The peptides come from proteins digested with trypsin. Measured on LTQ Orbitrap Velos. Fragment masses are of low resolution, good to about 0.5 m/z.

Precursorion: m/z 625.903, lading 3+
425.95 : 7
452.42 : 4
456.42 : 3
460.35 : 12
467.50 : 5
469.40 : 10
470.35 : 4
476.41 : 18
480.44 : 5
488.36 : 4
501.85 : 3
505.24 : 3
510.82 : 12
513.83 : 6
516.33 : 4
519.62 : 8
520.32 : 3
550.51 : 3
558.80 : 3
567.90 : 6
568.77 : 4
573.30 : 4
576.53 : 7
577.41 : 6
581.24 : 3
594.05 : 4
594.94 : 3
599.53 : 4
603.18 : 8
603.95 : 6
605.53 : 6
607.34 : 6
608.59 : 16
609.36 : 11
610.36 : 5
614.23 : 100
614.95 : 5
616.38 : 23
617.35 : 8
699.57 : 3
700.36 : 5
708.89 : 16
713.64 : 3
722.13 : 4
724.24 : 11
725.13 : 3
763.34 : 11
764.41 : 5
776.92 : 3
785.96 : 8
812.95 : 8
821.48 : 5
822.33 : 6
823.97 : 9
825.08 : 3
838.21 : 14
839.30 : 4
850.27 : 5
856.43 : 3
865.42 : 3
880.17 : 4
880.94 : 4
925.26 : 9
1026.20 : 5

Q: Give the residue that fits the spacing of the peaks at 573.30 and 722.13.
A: The separation is 148.83, consistent with cysteine (C) with methylthio (MMTS) blocking at residue mass 149.00.

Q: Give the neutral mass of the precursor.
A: 1874.687 Da, from (m/z − 1.00728) × 3.

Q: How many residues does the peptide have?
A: Residue count: 16.

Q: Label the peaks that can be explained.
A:
mz,ion
460.35,y4
724.24,y6 +DC(+45.99)
838.21,y7 +N
925.26,y8 +S
516.33,b4
573.30,b5 +G
722.13,b6 +C(+45.99)
850.27,b7 +Q
476.41,b8^2 +T
519.62,b9^2 +S
708.89,b12^2 +NDC(+45.99)
510.82,b9-18^2
725.13,y6+i
839.30,y7+i

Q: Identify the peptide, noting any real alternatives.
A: C(+45.99)RPIGC(+45.99)QTSNDC(+45.99)PESK
Estimated probability: 0.99

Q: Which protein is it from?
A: Dumpy (BEMITA_LOCUS9429, A0A9P0AFX7), residues 11114 to 11129.

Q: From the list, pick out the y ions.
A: y4, y6, y7 and y8.

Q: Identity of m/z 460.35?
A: Assignment for m/z 460.35: y4, i.e. the last 4 residues (PESK), charge 1+.